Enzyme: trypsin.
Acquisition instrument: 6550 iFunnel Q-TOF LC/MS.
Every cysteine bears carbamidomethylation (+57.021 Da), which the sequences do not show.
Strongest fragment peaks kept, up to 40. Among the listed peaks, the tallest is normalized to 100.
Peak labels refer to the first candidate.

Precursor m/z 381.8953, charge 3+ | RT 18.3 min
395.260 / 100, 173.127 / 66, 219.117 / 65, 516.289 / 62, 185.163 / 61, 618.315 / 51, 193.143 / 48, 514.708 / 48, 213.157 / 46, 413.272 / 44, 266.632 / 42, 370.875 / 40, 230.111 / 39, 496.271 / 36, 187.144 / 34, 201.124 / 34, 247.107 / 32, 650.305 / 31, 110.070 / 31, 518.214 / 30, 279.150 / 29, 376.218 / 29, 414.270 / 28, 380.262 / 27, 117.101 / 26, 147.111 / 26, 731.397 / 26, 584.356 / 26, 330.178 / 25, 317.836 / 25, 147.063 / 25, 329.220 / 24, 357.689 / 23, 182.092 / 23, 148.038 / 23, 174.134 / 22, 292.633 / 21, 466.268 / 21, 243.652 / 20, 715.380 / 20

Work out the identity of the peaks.
m/z 147.111: y1
m/z 376.218: y3
m/z 618.315: y5
m/z 731.397: y6
m/z 213.157: b2
m/z 413.272: b4
m/z 357.689: y6-NH3^2+
m/z 395.260: b4-H2O
m/z 185.163: a2

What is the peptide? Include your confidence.
VLTVINQTQK [99%]

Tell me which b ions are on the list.
b2 and b4.

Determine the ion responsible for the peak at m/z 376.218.
Ion y3 is the peak at m/z 376.218: the last 3 residues (TQK), charge 1+.